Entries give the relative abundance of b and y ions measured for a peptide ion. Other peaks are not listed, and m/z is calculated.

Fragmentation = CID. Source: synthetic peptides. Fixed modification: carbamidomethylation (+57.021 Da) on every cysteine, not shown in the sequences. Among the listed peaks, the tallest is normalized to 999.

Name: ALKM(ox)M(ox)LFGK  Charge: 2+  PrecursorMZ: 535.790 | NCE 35
185.128 / 40 = b2;
204.134 / 131 = y2;
230.633 / 3 = b4^2;
304.151 / 2 = b5^2;
306.165 / 2 = y5^2;
313.223 / 41 = b3;
351.203 / 189 = y3;
360.693 / 5 = b6^2;
379.682 / 33 = y6^2;
443.730 / 999 = y7^2;
460.259 / 45 = b4;
462.738 / 39 = b8^2;
464.287 / 84 = y4;
500.272 / 175 = y8^2;
607.294 / 44 = b5;
611.322 / 104 = y5;
720.378 / 110 = b6;
758.358 / 483 = y6;
867.447 / 175 = b7;
886.453 / 271 = y7;
924.468 / 89 = b8;
999.537 / 3 = y8

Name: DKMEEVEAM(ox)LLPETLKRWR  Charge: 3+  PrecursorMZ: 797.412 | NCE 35
244.129 / 23 = b2;
259.153 / 4 = y3^2;
317.131 / 1 = b5^2;
323.201 / 9 = y4^2;
361.198 / 11 = y2;
375.170 / 56 = b3;
430.267 / 21 = y6^2;
431.187 / 3 = b7^2;
504.212 / 49 = b4;
517.299 / 15 = y3;
540.223 / 11 = b9^2;
543.314 / 100 = y8^2;
599.856 / 46 = y9^2;
633.255 / 36 = b5;
645.394 / 20 = y4;
653.307 / 16 = b11^2;
656.398 / 42 = y10^2;
701.833 / 39 = b12^2;
729.916 / 53 = y11^2;
732.323 / 83 = b6;
758.478 / 45 = y5;
765.435 / 253 = y12^2;
829.956 / 272 = y13^2;
859.526 / 25 = y6;
861.366 / 32 = b7;
873.420 / 31 = b15^2;
879.490 / 346 = y14^2;
932.403 / 36 = b8;
937.468 / 33 = b16^2;
944.011 / 394 = y15^2;
988.569 / 24 = y7;
1008.533 / 613 = y16^2;
1015.518 / 34 = b17^2;
1074.053 / 999 = y17^2;
1079.438 / 23 = b9;
1085.621 / 35 = y8;
1108.558 / 58 = b18^2;
1192.522 / 15 = b10;
1198.705 / 7 = y9;
1305.606 / 23 = b11;
1311.790 / 1 = y10;
1402.659 / 3 = b12;
1531.702 / 4 = b13;
1632.750 / 1 = b14;
1745.834 / 1 = b15;
1873.929 / 1 = b16

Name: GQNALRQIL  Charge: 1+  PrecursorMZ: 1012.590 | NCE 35
300.130 / 18 = b3;
371.167 / 95 = b4;
373.245 / 14 = y3;
484.251 / 149 = b5;
529.346 / 101 = y4;
640.353 / 999 = b6;
642.430 / 90 = y5;
713.467 / 189 = y6;
768.411 / 563 = b7;
827.510 / 132 = y7;
881.495 / 612 = b8;
955.568 / 30 = y8

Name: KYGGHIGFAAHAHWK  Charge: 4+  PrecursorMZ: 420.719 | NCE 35
136.074 / 47 = imm(Y);
146.586 / 3 = b2^2;
147.113 / 45 = y1;
167.100 / 2 = y2^2;
175.097 / 24 = b3^2;
181.101 / 12 = y4^3;
203.608 / 4 = b4^2;
219.455 / 9 = b6^3;
235.629 / 22 = y3^2;
238.462 / 6 = b7^3;
271.148 / 100 = y4^2;
272.137 / 136 = b5^2;
274.145 / 12 = y7^3;
287.485 / 7 = b8^3;
292.166 / 17 = b2;
311.164 / 7 = b9^3;
323.168 / 11 = y8^3;
328.679 / 114 = b6^2;
333.192 / 136 = y2;
339.677 / 114 = y5^2;
342.175 / 20 = y9^3;
349.187 / 57 = b3;
357.190 / 57 = b7^2;
375.196 / 231 = y6^2;
380.530 / 389 = b11^3;
404.209 / 96 = b12^3;
406.208 / 125 = b4;
410.714 / 68 = y7^2;
425.556 / 30 = y11^3;
430.724 / 21 = b8^2;
444.563 / 99 = y12^3;
449.895 / 90 = b13^3;
466.243 / 80 = b9^2;
470.251 / 149 = y3;
484.248 / 127 = y8^2;
501.761 / 165 = b10^2;
511.921 / 345 = b14^3;
512.759 / 999 = y9^2;
541.288 / 286 = y4;
543.267 / 314 = b5;
569.301 / 366 = y10^2;
570.291 / 88 = b11^2;
605.809 / 12 = b12^2;
637.831 / 5 = y11^2;
656.352 / 19 = b6;
666.341 / 73 = y12^2;
674.339 / 88 = b13^2;
678.347 / 41 = y5;
694.852 / 73 = y13^2;
713.373 / 20 = b7;
749.384 / 18 = y6;
776.384 / 2 = y14^2;
820.421 / 10 = y7;
860.441 / 1 = b8;
931.478 / 1 = b9;
1002.516 / 2 = b10